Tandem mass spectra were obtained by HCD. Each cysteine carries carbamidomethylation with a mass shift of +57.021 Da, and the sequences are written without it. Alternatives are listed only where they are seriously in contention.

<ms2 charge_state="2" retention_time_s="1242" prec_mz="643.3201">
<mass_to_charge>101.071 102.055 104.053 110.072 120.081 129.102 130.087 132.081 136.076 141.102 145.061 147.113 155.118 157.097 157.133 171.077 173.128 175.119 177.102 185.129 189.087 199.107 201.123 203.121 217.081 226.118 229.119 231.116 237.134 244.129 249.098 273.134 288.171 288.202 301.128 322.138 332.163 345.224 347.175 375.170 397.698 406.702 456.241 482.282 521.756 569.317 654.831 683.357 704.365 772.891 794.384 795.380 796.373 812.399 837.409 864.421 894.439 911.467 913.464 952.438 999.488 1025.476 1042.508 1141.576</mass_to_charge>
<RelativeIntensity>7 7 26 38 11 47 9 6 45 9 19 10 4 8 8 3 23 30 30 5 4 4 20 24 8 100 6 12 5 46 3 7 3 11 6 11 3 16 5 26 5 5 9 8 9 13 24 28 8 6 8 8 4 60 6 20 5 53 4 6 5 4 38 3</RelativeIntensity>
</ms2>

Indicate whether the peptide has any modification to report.
Yes, record carbamylation on the N-terminus.

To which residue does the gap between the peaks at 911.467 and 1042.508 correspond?
The residue mass of methionine (M) is 131.040, which matches the gap of 131.041.

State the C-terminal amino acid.
Arginine, R.

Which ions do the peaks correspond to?
y1 = 175.119, y2 = 288.202, y3 = 345.224, y4 = 482.282, y5 = 569.317, y6 = 683.357, y7 = 812.399, y7(2+) = 406.702, y8 = 911.467, y8(2+) = 456.241, y9 = 1042.508, y9(2+) = 521.756, y10 = 1141.576, b1 = 145.061, b2 = 244.129, b3 = 375.170, y7-18 = 794.384, y7-17 = 795.380, y7-18(2+) = 397.698, y8-17 = 894.439, y9-17 = 1025.476, b2-18 = 226.118, a3 = 347.175, internal VE-28 = 201.123, internal VM-28 = 203.121, internal VE = 229.119, internal VM = 231.116, E immonium = 102.055, M immonium = 104.053, H immonium = 110.072

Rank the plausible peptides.
- [Carbamyl]-TVMVENSHGLR (firm, 99%)

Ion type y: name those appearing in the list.
y1, y2, y3, y4, y5, y6, y7, y8, y9 and y10.